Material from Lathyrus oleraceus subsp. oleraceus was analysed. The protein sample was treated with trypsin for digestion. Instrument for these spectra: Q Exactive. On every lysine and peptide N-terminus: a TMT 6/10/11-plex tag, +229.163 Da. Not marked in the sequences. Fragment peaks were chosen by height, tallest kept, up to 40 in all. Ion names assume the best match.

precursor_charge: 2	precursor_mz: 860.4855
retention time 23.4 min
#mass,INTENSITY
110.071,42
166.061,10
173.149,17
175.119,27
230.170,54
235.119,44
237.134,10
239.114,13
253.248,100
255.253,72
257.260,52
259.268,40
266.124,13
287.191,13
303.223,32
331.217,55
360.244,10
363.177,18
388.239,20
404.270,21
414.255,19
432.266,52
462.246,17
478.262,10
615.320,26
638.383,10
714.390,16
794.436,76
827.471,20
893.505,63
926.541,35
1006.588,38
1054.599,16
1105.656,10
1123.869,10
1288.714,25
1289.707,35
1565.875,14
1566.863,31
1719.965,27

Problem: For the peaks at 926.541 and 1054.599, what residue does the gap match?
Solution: The difference is 128.058, which corresponds to glutamine (Q), residue mass 128.059.

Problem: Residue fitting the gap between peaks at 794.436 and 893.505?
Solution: A residue mass of 99.068, that of valine (V), matches the observed gap of 99.069.

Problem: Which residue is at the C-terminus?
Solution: Arginine, R.

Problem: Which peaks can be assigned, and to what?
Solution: 110.071: Imm-H, 175.119: y(1), 230.170: intact tag, 235.119: internal-PH, 237.134: internal-VH, 239.114: internal-HT, 266.124: internal-HQ, 303.223: a(1), 331.217: b(1), 363.177: internal-PHQ, 404.270: a(2), 414.255: b(2)-18, 432.266: b(2), 462.246: internal-PHQV, 478.262: y(4), 615.320: y(5), 714.390: y(6), 794.436: b(5), 827.471: y(7), 893.505: b(6), 926.541: y(8), 1006.588: b(7), 1054.599: y(9), 1105.656: b(8), 1288.714: y(11), 1289.707: y(11) iso1, 1719.965: p

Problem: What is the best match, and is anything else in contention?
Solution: TTPHQVLVHTTTR
Estimated probability: 99%
Close rivals: none in contention

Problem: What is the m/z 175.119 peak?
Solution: The ion at m/z 175.119 is y(1), corresponding to the last residue (R), charge 1+.